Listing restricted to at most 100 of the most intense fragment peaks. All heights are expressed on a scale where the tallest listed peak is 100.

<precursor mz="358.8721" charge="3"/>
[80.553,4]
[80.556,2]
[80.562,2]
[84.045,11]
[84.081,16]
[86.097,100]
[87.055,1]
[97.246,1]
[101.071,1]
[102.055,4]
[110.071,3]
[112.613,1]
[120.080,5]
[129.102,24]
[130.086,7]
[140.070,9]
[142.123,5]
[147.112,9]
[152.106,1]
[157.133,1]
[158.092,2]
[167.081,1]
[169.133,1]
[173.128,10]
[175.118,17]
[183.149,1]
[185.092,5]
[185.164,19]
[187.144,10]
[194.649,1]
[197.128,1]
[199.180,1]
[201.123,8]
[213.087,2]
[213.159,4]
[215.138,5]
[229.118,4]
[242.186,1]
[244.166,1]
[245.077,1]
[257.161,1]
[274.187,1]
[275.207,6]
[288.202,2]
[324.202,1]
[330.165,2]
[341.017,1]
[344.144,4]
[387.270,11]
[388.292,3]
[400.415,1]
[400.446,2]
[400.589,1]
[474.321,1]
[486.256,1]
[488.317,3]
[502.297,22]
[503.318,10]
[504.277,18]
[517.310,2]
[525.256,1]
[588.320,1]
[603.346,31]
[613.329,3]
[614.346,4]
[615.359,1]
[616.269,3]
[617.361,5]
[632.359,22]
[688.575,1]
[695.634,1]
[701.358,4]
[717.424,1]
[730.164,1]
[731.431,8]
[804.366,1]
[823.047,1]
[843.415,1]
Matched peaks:
147.112: y(1) +K
275.207: y(2) +K
388.292: y(3) +I
194.649: y(3)^2+
503.318: y(4) +D
632.359: y(5) +E
731.431: y(6) +V
129.102: y(1)-18
130.086: y(1)-17
614.346: y(5)-18
213.087: b(2)-18
102.055: a(1)
344.144: VED internal
486.256: EDIK internal
84.045: E-18 immonium
84.081: K-17 immonium
86.097: L/I immonium
Peptide: ETLVEDIKK, 99%
Formula: C47H83N11O17
Theoretical neutral mass: 1073.5968 Da
Matched intensity: 47%
Protein: Putative prefoldin subunit (G4VL14)
Protein positions: 71-79
Organism: Schistosoma mansoni
Observed mass: 1073.594 Da

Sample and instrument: Taxonomy: Schistosoma mansoni. Sample conditions: material: esophageal fragment of adult worm; time: adult, 45 days after mouse infection. Enzyme: trypsin. The measurements were made on Q Exactive HF.